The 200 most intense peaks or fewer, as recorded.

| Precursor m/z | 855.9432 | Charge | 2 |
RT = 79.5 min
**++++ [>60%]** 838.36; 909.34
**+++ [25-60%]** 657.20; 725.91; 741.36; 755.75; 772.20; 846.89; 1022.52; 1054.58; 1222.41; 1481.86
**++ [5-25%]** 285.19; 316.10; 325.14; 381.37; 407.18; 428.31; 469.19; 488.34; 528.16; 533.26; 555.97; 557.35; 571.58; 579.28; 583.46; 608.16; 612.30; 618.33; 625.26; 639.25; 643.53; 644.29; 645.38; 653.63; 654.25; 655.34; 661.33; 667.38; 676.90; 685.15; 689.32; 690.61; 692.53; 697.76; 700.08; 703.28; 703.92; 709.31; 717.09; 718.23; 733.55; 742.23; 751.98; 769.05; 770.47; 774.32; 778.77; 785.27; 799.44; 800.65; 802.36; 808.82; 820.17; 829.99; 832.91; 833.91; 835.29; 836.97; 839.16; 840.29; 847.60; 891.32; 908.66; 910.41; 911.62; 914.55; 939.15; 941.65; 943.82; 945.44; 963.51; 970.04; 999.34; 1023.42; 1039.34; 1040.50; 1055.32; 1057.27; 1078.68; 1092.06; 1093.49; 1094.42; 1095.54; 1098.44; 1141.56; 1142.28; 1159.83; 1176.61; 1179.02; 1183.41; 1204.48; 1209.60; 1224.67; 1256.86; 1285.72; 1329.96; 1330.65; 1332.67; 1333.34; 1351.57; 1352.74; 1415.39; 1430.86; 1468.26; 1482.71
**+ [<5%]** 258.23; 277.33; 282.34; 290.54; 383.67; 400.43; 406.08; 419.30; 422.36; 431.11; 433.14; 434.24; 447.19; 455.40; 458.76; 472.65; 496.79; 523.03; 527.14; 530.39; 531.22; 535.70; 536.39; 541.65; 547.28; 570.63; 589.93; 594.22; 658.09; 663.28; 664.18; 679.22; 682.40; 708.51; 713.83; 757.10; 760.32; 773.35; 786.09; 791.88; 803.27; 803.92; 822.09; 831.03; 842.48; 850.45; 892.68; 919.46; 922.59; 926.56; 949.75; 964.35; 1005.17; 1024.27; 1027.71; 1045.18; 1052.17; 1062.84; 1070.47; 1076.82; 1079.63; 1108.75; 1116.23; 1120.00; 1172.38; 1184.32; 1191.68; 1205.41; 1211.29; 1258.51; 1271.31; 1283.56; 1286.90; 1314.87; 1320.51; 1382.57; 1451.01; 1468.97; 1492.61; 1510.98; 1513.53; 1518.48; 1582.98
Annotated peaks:
m/z 528.16: y4+
m/z 657.20: y5+
m/z 658.09: y5+ 13C
m/z 689.32: b6+
m/z 725.91: y12++
m/z 772.20: y6+
m/z 773.35: y6+ 13C
m/z 799.44: y13++
m/z 802.36: b7+
m/z 803.27: b7+ 13C
m/z 846.89: precursor-H2O++
m/z 847.60: precursor-NH3++
m/z 891.32: y7-H2O+
m/z 909.34: y7+
m/z 910.41: y7+ 13C
m/z 1022.52: y8+
m/z 1023.42: y8+ 13C
m/z 1054.58: b9+
m/z 1093.49: y9+
m/z 1094.42: y9+ 13C
m/z 1183.41: b10+
m/z 1184.32: b10+ 13C
m/z 1204.48: y10-H2O+
m/z 1222.41: y10+
m/z 1330.65: b11+
m/z 1351.57: y11+
m/z 1352.74: y11+ 13C
Sequences that fit: {"LFVEEAIHDEFVTR[+6.0201]": "high"}
Mods: a heavy SILAC label on R14
Theoretical neutral mass: 1709.8720 Da
Mass error: -0.1 ppm
Backbone bonds with an ion: 11 of 13
Observed mass: 1709.872 Da
Order not shown by the fragments: V12-R14

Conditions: The specimen is from Mus musculus. TtT/GF cells SILAC-labelled (light Arg/Lys vs 13C6 Arg/Lys); vehicle (light) mixed with TGFβ or SB431542 (heavy) samples; proteins fractionated into about 24 fractions; LC-MS/MS on LTQ Orbitrap. The sample: strain: TtT/GF; material: cultured cells; silac mix: vehicle (light) and TGFβ (heavy); fraction: fraction 3. Digestion was done with trypsin. The instrument was LTQ Orbitrap. Low-resolution MS/MS; allow 0.5 m/z on fragment masses.